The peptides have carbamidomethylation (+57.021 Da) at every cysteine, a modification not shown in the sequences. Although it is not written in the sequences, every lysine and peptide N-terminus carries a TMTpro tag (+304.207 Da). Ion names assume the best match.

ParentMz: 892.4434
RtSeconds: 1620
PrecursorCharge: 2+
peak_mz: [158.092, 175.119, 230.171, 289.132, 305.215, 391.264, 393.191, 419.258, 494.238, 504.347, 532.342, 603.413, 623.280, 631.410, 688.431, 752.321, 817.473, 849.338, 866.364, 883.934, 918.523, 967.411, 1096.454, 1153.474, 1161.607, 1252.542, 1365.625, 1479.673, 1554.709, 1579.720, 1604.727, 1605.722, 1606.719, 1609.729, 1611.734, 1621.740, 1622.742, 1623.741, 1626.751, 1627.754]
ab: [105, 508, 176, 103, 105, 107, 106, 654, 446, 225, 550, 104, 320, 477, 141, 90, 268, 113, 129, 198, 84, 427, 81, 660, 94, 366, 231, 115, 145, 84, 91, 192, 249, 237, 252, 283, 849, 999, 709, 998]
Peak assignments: y1 = 175.12, y3 = 393.19, y4 = 494.24, y5 = 623.28, y6 = 752.32, y7 = 866.36, y8 = 967.41, y9 = 1096.45, y10 = 1153.47, y11 = 1252.54, y12 = 1365.63, b1 = 419.26, b2 = 532.34, b3 = 631.41, b4 = 688.43, b5 = 817.47, b6 = 918.52, b8 = 1161.61, y1-NH3 = 158.09, y2-NH3 = 289.13, y7-NH3 = 849.34, a1 = 391.26, a2 = 504.35, a3 = 603.41, parent-NH3^2 = 883.93, cleaved tag = 305.22
Peptide: NLVGETNEETSMR
Confidence: 99%
Monoisotopic mass: 1782.8743 Da | Explained intensity: 55% | Backbone bonds with an ion: 11 of 12 | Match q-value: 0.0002 | Taxon: Homo sapiens | Precursor neutral mass: 1782.872 Da

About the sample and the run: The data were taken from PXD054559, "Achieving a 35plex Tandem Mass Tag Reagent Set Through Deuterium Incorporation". The specimen is from Homo sapiens. Sample conditions: material: cells. enzyme=trypsin. Fragmented by HCD.